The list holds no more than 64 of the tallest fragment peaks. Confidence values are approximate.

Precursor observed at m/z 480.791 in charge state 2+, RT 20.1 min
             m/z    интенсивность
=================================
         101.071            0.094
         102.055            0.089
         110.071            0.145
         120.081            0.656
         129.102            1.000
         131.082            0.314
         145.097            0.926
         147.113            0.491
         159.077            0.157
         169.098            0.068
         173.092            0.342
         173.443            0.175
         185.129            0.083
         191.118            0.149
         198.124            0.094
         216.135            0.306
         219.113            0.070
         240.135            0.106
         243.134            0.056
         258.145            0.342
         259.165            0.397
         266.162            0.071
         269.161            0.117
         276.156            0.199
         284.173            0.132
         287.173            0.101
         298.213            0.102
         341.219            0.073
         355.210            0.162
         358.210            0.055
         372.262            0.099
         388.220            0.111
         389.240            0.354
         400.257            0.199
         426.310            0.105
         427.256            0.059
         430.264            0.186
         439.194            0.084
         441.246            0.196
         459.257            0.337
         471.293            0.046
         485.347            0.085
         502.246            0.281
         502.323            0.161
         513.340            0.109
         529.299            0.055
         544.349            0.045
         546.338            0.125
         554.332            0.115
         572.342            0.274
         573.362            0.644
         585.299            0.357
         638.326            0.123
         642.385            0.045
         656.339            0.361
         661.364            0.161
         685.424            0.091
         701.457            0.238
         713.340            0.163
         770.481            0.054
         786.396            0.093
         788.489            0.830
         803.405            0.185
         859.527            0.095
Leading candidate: TASKAIIEK
Chance of being right: 99%
Mods: none
Molecular formula: C42H77N11O14
Theoretical neutral mass: 959.5651 Da
Protein: Alpha-adducin (ADD1, P35611)
Location: 540-548
Taxon: Homo sapiens
Stretches of unproven order: none
Marked peaks:
y1-H2O 129.10
a2 145.10
y7 788.49
y5 573.36
y1 147.11
y3 389.24
b2 173.09
y2-H2O 258.15
b5 459.26
int(AS-CO) 131.08
int(SK) 216.14
b6 572.34
y6 701.46
y2 276.16
int(SKAI) 400.26
b5-H2O 441.25
y8²⁺ 430.26
y4 502.32
int(AS) 159.08
int(ASK-H2O) 269.16
b6-H2O 554.33
b4 388.22
int(KAII) 426.31
int(AII) 298.21
int(ASK) 287.17
y8 859.53
int(SK-H2O) 198.12
b7 685.42
E immonium 102.06
int(AI) 185.13
int(AIIE) 427.26
int(IE) 243.13
int(ASKA) 358.21
y7-H2O 770.48
a6 544.35

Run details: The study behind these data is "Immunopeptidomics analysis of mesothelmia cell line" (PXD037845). The sample analysed here came from Homo sapiens. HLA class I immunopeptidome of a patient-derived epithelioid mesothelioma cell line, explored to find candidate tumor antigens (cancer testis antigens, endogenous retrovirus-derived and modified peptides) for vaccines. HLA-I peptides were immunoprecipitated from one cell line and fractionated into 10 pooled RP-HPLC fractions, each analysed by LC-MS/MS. Cryomilled cells lysed in IGEPAL buffer; HLA-I complexes captured with W6/32 antibody, eluted with 10% acetic acid, RP-HPLC fractionated into 48 fractions concatenated to 10; nanoLC C18 Orbitrap Fusion DDA, HCD, no enzyme. A protease was not used on the sample before the peptides were measured. These spectra were measured on Orbitrap Fusion.